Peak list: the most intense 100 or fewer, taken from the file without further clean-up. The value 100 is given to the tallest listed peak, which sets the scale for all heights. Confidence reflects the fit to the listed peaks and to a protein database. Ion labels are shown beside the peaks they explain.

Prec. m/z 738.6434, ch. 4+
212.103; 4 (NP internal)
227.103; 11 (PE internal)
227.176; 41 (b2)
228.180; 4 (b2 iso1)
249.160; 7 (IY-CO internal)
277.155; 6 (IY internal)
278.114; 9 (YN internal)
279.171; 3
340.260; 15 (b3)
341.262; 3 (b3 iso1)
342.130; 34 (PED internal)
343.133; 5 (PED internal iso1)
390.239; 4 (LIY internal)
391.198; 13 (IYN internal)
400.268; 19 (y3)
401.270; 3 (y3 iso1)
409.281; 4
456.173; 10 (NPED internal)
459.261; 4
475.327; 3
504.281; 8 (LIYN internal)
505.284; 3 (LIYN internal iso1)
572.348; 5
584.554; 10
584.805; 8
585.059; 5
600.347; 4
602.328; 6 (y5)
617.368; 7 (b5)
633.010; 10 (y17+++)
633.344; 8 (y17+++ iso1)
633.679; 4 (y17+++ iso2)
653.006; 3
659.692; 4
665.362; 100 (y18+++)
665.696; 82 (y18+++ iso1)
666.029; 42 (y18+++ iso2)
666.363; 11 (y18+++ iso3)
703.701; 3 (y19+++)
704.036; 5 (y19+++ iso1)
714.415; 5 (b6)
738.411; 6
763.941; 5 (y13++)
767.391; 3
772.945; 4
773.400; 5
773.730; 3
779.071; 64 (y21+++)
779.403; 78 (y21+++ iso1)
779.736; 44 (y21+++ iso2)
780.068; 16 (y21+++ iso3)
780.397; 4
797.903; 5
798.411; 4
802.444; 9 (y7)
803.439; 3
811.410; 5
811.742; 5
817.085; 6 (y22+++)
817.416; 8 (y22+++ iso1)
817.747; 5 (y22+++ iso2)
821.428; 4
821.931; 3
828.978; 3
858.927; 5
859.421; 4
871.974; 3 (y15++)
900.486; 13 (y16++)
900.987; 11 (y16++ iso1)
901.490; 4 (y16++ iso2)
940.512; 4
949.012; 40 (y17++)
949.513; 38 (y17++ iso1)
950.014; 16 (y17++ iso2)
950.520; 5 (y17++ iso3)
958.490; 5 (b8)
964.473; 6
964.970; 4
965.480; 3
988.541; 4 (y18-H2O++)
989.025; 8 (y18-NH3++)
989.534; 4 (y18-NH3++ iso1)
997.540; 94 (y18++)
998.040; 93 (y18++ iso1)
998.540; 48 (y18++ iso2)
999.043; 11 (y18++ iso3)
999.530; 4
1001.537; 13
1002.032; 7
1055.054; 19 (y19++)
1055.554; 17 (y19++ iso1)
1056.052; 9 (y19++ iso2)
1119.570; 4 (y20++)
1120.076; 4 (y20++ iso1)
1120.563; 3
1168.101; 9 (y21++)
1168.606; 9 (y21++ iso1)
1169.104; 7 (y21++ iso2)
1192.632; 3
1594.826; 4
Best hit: LLIYNPEDPPGSEVLRIQDSLSDKPR, probability 99%
PTMs: none | Calculated monoisotopic mass: 2950.5400 Da | Precursor mass error: +1.5 ppm | Share of listed intensity explained: 88% | Backbone bonds with an ion: 14 of 25 | Precursor neutral mass: 2950.544 Da

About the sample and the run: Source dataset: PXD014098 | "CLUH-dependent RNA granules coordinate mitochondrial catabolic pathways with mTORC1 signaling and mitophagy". The sample under study is from Mus musculus. Recorded for this sample: material: primary hepatocytes; genotype: liver-specific Cluh knockout. Enzyme: trypsin. Fragmentation by HCD; spectra measured on Q Exactive.